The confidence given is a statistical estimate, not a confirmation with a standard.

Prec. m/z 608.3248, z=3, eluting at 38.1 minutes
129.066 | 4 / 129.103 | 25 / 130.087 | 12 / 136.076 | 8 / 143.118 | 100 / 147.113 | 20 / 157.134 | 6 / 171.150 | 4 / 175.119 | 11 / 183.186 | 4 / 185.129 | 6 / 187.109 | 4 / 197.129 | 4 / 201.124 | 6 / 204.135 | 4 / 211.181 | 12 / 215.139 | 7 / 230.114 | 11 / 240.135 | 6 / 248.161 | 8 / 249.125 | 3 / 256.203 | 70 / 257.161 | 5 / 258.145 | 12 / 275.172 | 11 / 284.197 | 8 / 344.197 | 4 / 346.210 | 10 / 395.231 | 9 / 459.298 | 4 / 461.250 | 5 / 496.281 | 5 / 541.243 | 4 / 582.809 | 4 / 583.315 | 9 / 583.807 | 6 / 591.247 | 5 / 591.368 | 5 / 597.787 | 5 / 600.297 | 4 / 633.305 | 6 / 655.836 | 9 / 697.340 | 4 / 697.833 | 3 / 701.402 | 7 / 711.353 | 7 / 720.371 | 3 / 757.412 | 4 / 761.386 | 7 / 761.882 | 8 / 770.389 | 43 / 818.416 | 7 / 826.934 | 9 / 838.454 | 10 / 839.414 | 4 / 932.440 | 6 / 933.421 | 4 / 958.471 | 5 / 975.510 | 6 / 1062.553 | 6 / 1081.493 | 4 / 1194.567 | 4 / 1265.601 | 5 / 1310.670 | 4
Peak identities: {"129.103": "y1-H2O", "130.087": "y1-NH3", "143.118": "a1", "147.113": "y1", "157.134": "internal-LA-CO", "185.129": "internal-LA", "197.129": "internal-IT-H2O", "215.139": "internal-IT", "230.114": "internal-TQ", "249.125": "internal-TF", "256.203": "a2", "257.161": "y2-H2O", "258.145": "y2-NH3", "275.172": "y2", "284.197": "b2", "346.210": "y3", "459.298": "y4", "496.281": "b4-NH3", "655.836": "y11++", "701.402": "y6", "711.353": "y12-NH3++", "761.386": "y13-H2O++", "761.882": "y13-NH3++", "770.389": "y13++", "818.416": "y14-NH3++", "826.934": "y14++", "838.454": "y7", "975.510": "y8", "1062.553": "y9", "1310.670": "y11"}
Top hit: (cam)-LITQTFSHHNQLAQK, highly likely, 85%
Mods: carbamidomethylation on the N-terminus; Elemental formula: C80H127N25O24; Monoisotopic mass: 1821.9486 Da; Precursor mass error: +2.2 ppm; Explained intensity: 71%; Backbone bonds with an ion: 11 of 14; Protein: Nuclear migration protein nudC (NUDC, Q9Y266); Order not shown by the fragments: T3-Q4, T5-F6, N10-Q11

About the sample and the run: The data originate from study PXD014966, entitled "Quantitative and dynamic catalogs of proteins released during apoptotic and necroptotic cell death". The specimen is from Homo sapiens. Conditions of this sample: time: 1 h; method: label-free. The digesting enzyme was trypsin. Note that fragmentation was by HCD.